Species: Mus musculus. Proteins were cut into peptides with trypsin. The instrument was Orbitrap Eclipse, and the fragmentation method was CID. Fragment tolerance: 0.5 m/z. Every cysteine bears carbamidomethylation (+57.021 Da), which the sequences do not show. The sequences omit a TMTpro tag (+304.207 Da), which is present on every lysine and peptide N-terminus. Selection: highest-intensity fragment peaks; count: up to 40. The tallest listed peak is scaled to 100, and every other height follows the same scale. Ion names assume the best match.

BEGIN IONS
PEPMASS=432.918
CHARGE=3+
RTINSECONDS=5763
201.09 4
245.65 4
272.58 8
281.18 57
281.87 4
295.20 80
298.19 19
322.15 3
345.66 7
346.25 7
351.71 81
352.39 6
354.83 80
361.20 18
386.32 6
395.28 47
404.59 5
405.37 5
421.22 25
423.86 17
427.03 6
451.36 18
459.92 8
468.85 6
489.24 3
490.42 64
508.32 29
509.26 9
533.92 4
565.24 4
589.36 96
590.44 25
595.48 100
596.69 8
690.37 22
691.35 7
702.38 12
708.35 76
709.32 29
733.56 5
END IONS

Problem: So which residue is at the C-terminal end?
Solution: Residue: arginine (R).

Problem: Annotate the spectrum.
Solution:
361.20  y2
508.32  y3
595.48  y4
298.19  y4^2
708.35  y5
354.83  y5^2
490.42  b2
589.36  b3
295.20  b3^2
702.38  b4
351.71  b4^2
395.28  b5^2
468.85  b6^2
690.37  y5-H2O
345.66  y5-H2O^2
423.86  y7-H2O^2
386.32  b5-H2O^2
459.92  b6-H2O^2
509.26  y3 M+1
590.44  b3 M+1
709.32  y5 M+1

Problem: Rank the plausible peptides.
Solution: QGVLSFWR (confidence 99%)

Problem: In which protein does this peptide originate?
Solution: ADP/ATP translocase 2 (Slc25a5, P51881), residues 65 to 72.

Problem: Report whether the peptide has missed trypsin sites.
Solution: No missed cleavages.

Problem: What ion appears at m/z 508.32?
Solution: Ion y3 is the peak at m/z 508.32: the last 3 residues (FWR), charge 1+.